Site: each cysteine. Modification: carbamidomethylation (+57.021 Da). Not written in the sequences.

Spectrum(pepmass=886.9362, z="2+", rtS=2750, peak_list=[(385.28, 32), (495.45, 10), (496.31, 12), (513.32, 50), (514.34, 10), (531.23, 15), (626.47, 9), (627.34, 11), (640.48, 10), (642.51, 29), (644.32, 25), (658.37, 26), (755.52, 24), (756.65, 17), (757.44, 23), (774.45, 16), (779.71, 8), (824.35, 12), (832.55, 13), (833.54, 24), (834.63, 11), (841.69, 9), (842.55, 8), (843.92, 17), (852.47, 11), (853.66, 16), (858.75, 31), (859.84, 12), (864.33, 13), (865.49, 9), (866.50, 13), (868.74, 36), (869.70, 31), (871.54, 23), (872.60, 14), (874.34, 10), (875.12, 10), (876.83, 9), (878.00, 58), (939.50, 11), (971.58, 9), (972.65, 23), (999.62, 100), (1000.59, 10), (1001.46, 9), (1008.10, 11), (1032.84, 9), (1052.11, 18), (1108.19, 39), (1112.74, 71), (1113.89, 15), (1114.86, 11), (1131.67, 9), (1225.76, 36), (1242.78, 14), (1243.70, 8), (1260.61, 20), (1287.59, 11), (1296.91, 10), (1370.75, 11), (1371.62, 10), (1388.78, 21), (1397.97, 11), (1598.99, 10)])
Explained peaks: 385.28 y3, 495.45 y4-H2O, 496.31 y4-NH3, 513.32 y4, 514.34 y4 isotope, 531.23 b5-NH3, 642.51 y5, 644.32 b6-NH3, 755.52 y6, 757.44 b7-NH3, 774.45 b7, 779.71 y13(2+), 866.50 y7-H2O, 871.54 b8-H2O, 872.60 b8-H2O isotope, 878.00 precursor-H2O(2+), 999.62 y8, 1000.59 y8 isotope, 1112.74 y9, 1113.89 y9 isotope, 1131.67 b10, 1225.76 y10, 1260.61 b11, 1296.91 y11, 1370.75 b12-H2O, 1371.62 b12-H2O isotope, 1388.78 b12, 1397.97 y12, 1598.99 b14
Call: QSCTALIDQ[Deamidated]LEQPIR
Match confidence: 95%
Competing matches: none found
Modifications: deamidation on Q9
Formula: C74H125N21O27S
Theoretical neutral mass: 1771.8774 Da
Cleavages seen: 11 of 14
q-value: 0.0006
Protein match: Succinate dehydrogenase iron-sulfur subunit (sdhB, P08066)
Residues: 82-96
Protein's organism: Bacillus subtilis

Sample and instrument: The origin of the sample is Bacillus subtilis subsp. subtilis str. 168. Sample details: strain: 168 trp+; material: cells (intracellular proteins); extract: Arg-C digest; method: LTQ Orbitrap Elite, CID. Fragmentation by CID. Expect fragment mass errors of up to 0.5 m/z.